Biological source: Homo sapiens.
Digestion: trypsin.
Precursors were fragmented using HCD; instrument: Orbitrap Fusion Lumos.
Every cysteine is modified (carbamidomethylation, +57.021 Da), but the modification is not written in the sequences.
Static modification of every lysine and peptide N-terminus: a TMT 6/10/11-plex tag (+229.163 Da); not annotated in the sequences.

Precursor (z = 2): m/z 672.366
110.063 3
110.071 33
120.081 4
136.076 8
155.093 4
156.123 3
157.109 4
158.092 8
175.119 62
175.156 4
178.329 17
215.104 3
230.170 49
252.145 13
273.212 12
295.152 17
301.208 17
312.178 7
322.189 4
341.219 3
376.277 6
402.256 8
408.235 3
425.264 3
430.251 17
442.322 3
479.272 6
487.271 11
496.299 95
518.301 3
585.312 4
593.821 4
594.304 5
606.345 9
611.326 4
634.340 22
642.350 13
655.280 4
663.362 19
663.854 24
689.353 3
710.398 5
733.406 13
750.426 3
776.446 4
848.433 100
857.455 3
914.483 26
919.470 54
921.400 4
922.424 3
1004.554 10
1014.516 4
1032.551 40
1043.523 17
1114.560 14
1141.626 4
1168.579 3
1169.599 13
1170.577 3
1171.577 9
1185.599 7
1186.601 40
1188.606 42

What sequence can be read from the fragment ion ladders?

Precursor: m/z 672.366; charge: 2+; neutral mass: 1342.717 Da.

From a start of water plus a proton (19.018), the y ions read from the C-terminal end:
y1 175.119: +156.101 = R
y2 312.178: +137.059 = H
y3 425.264: +113.086 = L/I
y4 496.299: +71.035 = A
y5 611.326: +115.027 = D
y6 710.398: +99.072 = V
y7 857.455: +147.057 = F
y8 914.483: +57.028 = G
y9 1043.523: +129.040 = E
Spacing between the final y ion and MH+: 300.20 = A with the terminal +229.16

b series, reading in from the N-terminus, initial value a proton (1.007):
b1 301.208: +300.201 = A with the terminal +229.16
b2 430.251: +129.043 = E
b3 487.271: +57.020 = G
b4 634.340: +147.069 = F
b5 733.406: +99.066 = V
b6 848.433: +115.027 = D
b7 919.470: +71.037 = A
b8 1032.551: +113.081 = L/I
From: last b ion; to: whole peptide (MH+ - H2O); difference: 293.16 = a gap consistent with H + R

The match is AEGFVDALHR (calculated mass 1342.720 Da). Note that the steps do not separate L from I.

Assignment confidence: 0.99
Annotation: 175.12: y_1; 312.18: y_2; 425.26: y_3; 496.30: y_4; 611.33: y_5; 710.40: y_6; 857.46: y_7; 914.48: y_8; 1043.52: y_9; 301.21: b_1; 430.25: b_2; 487.27: b_3; 634.34: b_4; 733.41: b_5; 848.43: b_6; 919.47: b_7; 1032.55: b_8; 585.31: b_9^2; 157.11: y_1-18; 158.09: y_1-17; 295.15: y_2-17; 408.24: y_3-17; 479.27: y_4-17; 594.30: y_5-17; 273.21: a_1; 402.26: a_2; 606.35: a_4; 663.36: p-18^2; 663.85: p-17^2; 215.10: int(VD); 322.19: int(ALH); 110.07: immonium H; 120.08: immonium F; 230.17: whole tag